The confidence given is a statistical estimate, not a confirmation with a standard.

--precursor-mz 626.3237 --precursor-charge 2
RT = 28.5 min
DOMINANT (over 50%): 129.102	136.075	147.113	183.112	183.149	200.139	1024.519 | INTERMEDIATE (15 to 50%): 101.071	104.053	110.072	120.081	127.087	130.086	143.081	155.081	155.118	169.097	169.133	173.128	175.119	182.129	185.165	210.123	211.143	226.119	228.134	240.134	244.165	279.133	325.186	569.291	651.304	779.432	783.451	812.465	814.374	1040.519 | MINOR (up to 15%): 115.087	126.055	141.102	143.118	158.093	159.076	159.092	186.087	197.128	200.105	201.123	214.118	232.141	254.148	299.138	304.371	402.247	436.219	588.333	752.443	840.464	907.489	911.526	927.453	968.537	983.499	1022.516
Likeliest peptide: QVPLNTYGMTK - 99%
Theoretical neutral mass: 1250.6329 Da
Mass error: -0.0 ppm
Explained intensity: 36%
Bonds covered: 5 of 10
Source protein: NAD-dependent epimerase/dehydratase domain-containing protein (PCOR1329_LOCUS38422, A0ABN9TET3)
Order taken from the database: Q1-V2, N5-Y7, G8-T10
Marked peaks:
  129.102 y1-H2O
  200.139 a2
  136.075 imm(Y)
  147.113 y1
  1024.519 y9
  130.086 y1-NH3
  101.071 a1
  228.134 b2
  210.123 b2-H2O
  814.374 y7
  325.186 b3
  104.053 imm(M)
  436.219 y4
  927.453 y8

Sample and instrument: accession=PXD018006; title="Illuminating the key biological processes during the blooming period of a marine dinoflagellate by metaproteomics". Sample organism: Prorocentrum donghaiense. Experimental condition: material: cells (field phytoplankton); setting: coastal sea, dinoflagellate bloom area; extract: tryptic peptides, high-pH reversed-phase fraction. Enzyme used for proteolysis: trypsin. Fragmentation: HCD; instrument: Q Exactive HF.